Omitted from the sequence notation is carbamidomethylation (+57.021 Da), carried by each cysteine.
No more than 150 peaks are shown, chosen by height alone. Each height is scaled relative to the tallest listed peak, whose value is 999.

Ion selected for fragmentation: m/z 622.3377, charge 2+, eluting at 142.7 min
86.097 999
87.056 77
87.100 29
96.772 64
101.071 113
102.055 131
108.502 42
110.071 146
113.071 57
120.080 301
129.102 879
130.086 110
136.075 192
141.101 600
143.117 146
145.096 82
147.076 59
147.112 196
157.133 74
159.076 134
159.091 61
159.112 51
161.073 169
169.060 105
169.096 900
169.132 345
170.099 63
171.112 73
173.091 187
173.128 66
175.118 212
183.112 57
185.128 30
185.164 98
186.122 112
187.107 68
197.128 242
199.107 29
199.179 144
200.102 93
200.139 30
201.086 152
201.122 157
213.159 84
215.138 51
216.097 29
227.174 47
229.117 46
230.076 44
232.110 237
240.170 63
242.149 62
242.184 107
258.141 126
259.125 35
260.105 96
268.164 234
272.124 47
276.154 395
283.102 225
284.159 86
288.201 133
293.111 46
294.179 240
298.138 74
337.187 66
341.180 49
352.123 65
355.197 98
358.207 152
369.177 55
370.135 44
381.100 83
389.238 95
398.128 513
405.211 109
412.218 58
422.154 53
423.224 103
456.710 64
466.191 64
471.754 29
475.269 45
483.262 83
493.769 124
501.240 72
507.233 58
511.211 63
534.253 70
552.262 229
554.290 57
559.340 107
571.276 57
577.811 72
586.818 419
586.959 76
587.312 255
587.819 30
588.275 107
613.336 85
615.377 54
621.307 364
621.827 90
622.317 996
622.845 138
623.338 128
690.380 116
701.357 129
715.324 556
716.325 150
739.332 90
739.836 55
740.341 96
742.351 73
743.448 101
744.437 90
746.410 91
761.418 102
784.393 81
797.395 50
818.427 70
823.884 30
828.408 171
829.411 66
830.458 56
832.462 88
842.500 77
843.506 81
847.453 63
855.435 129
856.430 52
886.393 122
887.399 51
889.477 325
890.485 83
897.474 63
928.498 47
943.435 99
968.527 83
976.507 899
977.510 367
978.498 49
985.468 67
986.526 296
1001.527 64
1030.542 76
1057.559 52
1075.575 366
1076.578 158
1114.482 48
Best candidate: APVSGAAMGLIKE
Estimated confidence: confident
Formula: C54H94N14O17S; Backbone bonds with an ion: 11 of 12; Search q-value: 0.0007; Neutral mass: 1242.661 Da; Residues whose order the peaks leave open: K12-E13
Peak annotations: 276.15 y2, 389.24 y3, 559.34 y5, 690.38 y6, 761.42 y7, 832.46 y8, 889.48 y9, 976.51 y10, 1075.58 y11, 586.82 y12++, 169.10 b2, 268.16 b3, 355.20 b4, 412.22 b5, 554.29 b7, 742.35 b9, 855.44 b10, 258.14 y2-H2O, 259.13 y2-NH3, 1057.56 y11-H2O, 577.81 y12-H2O++, 337.19 b4-H2O, 141.10 a2, 240.17 a3, 613.34 prec-H2O++, 200.10 int GAA, 216.10 int SGA, 260.11 int AMG, 284.16 int PVS, 341.18 int PVSG, 86.10 imm(L/I), 102.06 imm(E), 87.10 imm(L/I) iso1, 170.10 b2 iso1, 890.49 y9 iso1, 977.51 y10 iso1, 1076.58 y11 iso1

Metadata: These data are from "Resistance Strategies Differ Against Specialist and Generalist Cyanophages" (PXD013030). Conditions of this sample: organism: Synechococcus; treatment: cyanophage infection. The digest was prepared with trypsin. Spectra were recorded on Q Exactive using HCD fragmentation.